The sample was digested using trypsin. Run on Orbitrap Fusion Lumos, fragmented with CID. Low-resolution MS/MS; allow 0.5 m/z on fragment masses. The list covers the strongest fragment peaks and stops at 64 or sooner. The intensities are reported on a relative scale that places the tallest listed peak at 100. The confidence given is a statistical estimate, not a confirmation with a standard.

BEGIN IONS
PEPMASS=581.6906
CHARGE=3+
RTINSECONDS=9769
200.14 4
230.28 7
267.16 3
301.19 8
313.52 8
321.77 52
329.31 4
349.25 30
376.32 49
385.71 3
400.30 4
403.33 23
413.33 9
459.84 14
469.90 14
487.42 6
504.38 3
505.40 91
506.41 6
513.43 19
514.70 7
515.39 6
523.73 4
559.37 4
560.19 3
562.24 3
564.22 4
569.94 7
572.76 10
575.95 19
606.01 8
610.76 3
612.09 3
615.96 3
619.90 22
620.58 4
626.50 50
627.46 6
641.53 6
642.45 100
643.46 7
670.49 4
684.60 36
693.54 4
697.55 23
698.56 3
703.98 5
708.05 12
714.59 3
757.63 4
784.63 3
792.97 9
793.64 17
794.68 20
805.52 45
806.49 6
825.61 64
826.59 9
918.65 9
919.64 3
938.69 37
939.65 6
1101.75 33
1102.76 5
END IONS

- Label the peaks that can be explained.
  - 376.32: y1 +K[TMT6plex]
- 505.40: y2 +E
- 642.45: y3 +H
- 321.77: y3++
- 805.52: y4 +Y
- 403.33: y4++
- 918.65: y5 +L
- 459.84: y5++
- 559.37: y7++ +AQ
- 615.96: y8++ +L
- 708.05: y10++ +AI
- 329.31: b1 +[TMT6plex]-V
- 400.30: b2 +A
- 513.43: b3 +I
- 626.50: b4 +L
- 697.55: b5 +A
- 349.25: b5++
- 825.61: b6 +Q
- 413.33: b6++
- 938.69: b7 +L
- 469.90: b7++
- 1101.75: b8 +Y
- 619.90: b9++ +H
- 684.60: b10++ +E
- 487.42: y2-H2O
- 575.95: p-H2O+++
- 506.41: y2 isotope
- 627.46: b4 isotope
- 643.46: y3 isotope
- 698.56: b5 isotope
- 806.49: y4 isotope
- 826.59: b6 isotope
- 919.64: y5 isotope
- 939.65: b7 isotope
- 1102.76: b8 isotope

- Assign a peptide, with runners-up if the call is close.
  [TMT6plex]-VAILAQLYHEK[TMT6plex] (confidence 99%)

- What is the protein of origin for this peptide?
  Coiled-coil domain-containing protein 97 (CCDC97, Q96F63), residues 93 to 103.

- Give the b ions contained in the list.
  b1, b2, b3, b4, b5, b6, b7, b8, b9 and b10.

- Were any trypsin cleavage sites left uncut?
  Count: 0.

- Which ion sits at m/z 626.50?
  m/z 626.50 = b4; the first 4 residues (VAIL), charge 1+.